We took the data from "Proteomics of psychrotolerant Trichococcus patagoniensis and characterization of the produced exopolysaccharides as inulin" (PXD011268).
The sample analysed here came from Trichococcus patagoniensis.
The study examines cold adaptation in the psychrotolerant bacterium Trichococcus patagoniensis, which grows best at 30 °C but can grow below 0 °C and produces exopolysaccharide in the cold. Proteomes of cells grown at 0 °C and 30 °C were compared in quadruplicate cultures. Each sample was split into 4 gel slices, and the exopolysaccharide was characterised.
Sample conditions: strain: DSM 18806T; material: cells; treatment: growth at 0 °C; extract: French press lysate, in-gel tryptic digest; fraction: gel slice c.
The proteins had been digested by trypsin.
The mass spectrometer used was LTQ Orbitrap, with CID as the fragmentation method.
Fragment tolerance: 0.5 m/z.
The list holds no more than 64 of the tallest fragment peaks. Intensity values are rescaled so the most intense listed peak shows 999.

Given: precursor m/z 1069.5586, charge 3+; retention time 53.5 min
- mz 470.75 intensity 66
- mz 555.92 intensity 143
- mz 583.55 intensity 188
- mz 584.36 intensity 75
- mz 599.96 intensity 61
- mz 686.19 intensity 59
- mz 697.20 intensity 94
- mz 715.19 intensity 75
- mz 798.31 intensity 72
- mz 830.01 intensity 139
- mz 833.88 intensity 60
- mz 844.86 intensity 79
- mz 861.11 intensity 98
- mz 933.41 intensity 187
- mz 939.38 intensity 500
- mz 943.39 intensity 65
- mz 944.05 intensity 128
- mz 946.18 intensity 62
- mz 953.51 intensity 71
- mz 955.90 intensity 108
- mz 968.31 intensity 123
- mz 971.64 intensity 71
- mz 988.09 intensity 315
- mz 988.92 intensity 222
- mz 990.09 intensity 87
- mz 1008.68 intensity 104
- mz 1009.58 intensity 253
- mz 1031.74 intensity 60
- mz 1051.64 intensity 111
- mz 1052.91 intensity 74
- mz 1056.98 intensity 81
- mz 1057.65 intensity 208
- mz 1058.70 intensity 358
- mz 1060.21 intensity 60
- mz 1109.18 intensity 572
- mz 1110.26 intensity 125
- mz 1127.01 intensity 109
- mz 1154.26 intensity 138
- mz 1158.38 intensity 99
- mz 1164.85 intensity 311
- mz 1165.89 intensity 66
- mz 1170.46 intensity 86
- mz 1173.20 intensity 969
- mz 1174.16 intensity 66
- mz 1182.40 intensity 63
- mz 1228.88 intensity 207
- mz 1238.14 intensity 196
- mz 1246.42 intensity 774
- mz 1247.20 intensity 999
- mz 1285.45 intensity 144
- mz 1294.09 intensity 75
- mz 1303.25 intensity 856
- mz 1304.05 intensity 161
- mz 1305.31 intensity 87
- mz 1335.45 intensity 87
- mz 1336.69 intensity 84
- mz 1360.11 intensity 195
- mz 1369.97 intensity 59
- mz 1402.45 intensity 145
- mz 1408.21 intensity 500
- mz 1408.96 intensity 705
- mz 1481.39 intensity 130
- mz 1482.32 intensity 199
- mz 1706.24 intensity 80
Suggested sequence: QDFPILFQTVNDEPLIYLDNAATSQKPK isolated at M+1
ID confidence: moderate, 65%
Alternative assignments: Q(deam)DFPILFQTVNDEPLIYLDNAATSQKPK (very weak, 15%)
Neutral mass: 3205.654 Da (M+1 peak)
Ions assigned (best match):
- mz 470.75 intensity 66 "b(4)-NH3"
- mz 555.92 intensity 143 "none"
- mz 583.55 intensity 188 "none"
- mz 584.36 intensity 75 "none"
- mz 599.96 intensity 61 "none"
- mz 686.19 intensity 59 "a(6)"
- mz 697.20 intensity 94 "none"
- mz 715.19 intensity 75 "none"
- mz 798.31 intensity 72 "none"
- mz 830.01 intensity 139 "y(8) or y(15)^2+"
- mz 833.88 intensity 60 "none"
- mz 844.86 intensity 79 "none"
- mz 861.11 intensity 98 "b(7)"
- mz 933.41 intensity 187 "none"
- mz 939.38 intensity 500 "y(25)^3+"
- mz 943.39 intensity 65 "none"
- mz 944.05 intensity 128 "y(9)"
- mz 946.18 intensity 62 "none"
- mz 953.51 intensity 71 "none"
- mz 955.90 intensity 108 "none"
- mz 968.31 intensity 123 "none"
- mz 971.64 intensity 71 "none"
- mz 988.09 intensity 315 "y(26)^3+"
- mz 988.92 intensity 222 "none"
- mz 990.09 intensity 87 "none"
- mz 1008.68 intensity 104 "none"
- mz 1009.58 intensity 253 "none"
- mz 1031.74 intensity 60 "none"
- mz 1051.64 intensity 111 "none"
- mz 1052.91 intensity 74 "none"
- mz 1056.98 intensity 81 "none"
- mz 1057.65 intensity 208 "none"
- mz 1058.70 intensity 358 "y(19)^2+"
- mz 1060.21 intensity 60 "none"
- mz 1109.18 intensity 572 "y(20)^2+"
- mz 1110.26 intensity 125 "none"
- mz 1127.01 intensity 109 "none"
- mz 1154.26 intensity 138 "y(11)-H2O"
- mz 1158.38 intensity 99 "none"
- mz 1164.85 intensity 311 "none"
- mz 1165.89 intensity 66 "none"
- mz 1170.46 intensity 86 "none"
- mz 1173.20 intensity 969 "y(21)^2+"
- mz 1174.16 intensity 66 "none"
- mz 1182.40 intensity 63 "none"
- mz 1228.88 intensity 207 "none"
- mz 1238.14 intensity 196 "none"
- mz 1246.42 intensity 774 "y(22)^2+"
- mz 1247.20 intensity 999 "none"
- mz 1285.45 intensity 144 "b(11)-H2O"
- mz 1294.09 intensity 75 "y(23)-H2O^2+"
- mz 1303.25 intensity 856 "b(11) or y(23)^2+"
- mz 1304.05 intensity 161 "none"
- mz 1305.31 intensity 87 "none"
- mz 1335.45 intensity 87 "y(12)"
- mz 1336.69 intensity 84 "none"
- mz 1360.11 intensity 195 "none"
- mz 1369.97 intensity 59 "none"
- mz 1402.45 intensity 145 "none"
- mz 1408.21 intensity 500 "y(25)^2+"
- mz 1408.96 intensity 705 "none"
- mz 1481.39 intensity 130 "b(26)^2+ or y(26)^2+"
- mz 1482.32 intensity 199 "none"
- mz 1706.24 intensity 80 "none"